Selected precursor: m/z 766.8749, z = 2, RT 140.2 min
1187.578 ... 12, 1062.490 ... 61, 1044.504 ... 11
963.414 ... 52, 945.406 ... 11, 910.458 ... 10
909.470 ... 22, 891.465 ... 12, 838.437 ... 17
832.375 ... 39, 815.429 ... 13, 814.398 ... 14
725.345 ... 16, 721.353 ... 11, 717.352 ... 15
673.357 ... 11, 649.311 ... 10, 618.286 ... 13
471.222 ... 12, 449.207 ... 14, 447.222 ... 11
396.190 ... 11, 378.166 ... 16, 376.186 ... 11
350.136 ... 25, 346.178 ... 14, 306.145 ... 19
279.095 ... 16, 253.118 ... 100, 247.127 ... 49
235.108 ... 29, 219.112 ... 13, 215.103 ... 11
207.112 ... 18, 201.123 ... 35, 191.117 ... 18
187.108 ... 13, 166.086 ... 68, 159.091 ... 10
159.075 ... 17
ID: VTYVDFLAYDVLD
Match probability: 99%
Lower-ranked matches: nothing close
Precursor mass error: -6.1 ppm
Share of listed intensity explained: 27%
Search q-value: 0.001
Neutral mass: 1531.735 Da
Termini: one end was not made by the enzyme
Residues the ladder does not order: V1-T2, Y3-F6, Y9-D10, L12-D13
Marked peaks: 247.13 [y2], 201.12 [b2], 725.35 [b6], 838.44 [b7], 909.47 [b8], 1187.58 [b10], 346.18 [b3-H2O], 891.47 [b8-H2O], 350.14 [internal-AYD], 376.19 [internal-DFL], 378.17 [internal-YVD], 447.22 [internal-DFLA]

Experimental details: Taxon: Cricetulus griseus. The sample was digested using trypsin. Mass spectrometer: Orbitrap Eclipse. Fragmentation method: HCD.